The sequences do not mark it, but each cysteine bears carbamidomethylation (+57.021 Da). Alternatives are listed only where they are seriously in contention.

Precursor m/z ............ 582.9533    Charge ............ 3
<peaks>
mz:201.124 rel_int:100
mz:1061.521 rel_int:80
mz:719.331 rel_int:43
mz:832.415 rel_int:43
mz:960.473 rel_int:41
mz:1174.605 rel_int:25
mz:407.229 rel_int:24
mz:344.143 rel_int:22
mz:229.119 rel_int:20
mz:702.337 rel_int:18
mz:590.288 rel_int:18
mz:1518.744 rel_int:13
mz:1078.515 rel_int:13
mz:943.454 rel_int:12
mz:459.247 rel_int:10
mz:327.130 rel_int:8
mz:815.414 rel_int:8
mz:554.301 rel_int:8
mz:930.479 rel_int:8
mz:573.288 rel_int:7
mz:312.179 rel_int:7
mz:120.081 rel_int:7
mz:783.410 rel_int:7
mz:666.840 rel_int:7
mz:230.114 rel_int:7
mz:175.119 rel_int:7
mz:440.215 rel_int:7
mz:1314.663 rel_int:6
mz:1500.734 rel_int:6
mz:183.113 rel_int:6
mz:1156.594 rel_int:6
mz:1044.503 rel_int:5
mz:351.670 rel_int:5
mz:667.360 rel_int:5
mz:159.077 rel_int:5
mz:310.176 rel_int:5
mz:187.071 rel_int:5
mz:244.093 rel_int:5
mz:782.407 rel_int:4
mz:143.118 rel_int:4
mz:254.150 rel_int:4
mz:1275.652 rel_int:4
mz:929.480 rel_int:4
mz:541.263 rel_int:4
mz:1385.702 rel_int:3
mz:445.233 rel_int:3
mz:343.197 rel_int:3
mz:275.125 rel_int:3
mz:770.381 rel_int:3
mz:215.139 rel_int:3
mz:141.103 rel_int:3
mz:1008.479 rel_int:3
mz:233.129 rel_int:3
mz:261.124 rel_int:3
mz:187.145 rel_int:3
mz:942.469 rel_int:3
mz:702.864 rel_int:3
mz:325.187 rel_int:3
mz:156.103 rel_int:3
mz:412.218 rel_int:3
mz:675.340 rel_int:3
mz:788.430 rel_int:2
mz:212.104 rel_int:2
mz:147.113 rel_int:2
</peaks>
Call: DLDAGTLTQIEMFHR [0.99]
Precursor error: -1.5 ppm | Bonds covered: 13 of 14 | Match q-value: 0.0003 | From protein: Cytoplasmic FMR1-interacting protein (LOC113509040, A0A7E5X5P1) | Neutral mass: 1745.838 Da
What each peak is:
120.081,imm F
159.077,internal GT
175.119,y1
187.071,internal DA
187.145,internal TL-CO
201.124,a2
212.104,internal TQ-H2O
215.139,internal TL
229.119,b2
230.114,internal TQ
244.093,internal DAG
312.179,y2
325.187,internal LTQ-H2O
343.197,internal LTQ
344.143,b3
459.247,y3
590.288,y4
666.840,y11++
719.331,y5
832.415,y6
942.469,y7-H2O
943.454,y7-NH3
960.473,y7
1044.503,y8-NH3
1061.521,y8
1156.594,y9-H2O
1174.605,y9
1275.652,y10
1314.663,y11-H2O
1385.702,y12-H2O
1500.734,y13-H2O
1518.744,y13

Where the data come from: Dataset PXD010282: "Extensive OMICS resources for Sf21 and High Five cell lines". Species listed for the study: Spodoptera frugiperda and Trichoplusia ni. The sample: strain: High Five; material: cells; extract: tryptic peptides, high pH reversed-phase prefractionated; method: MaxQuant Andromeda peak list, HCD FTMS. For digestion, trypsin was used. These are deconvoluted peaks, so an ion of higher charge, the precursor included, can appear at its 1+ m/z.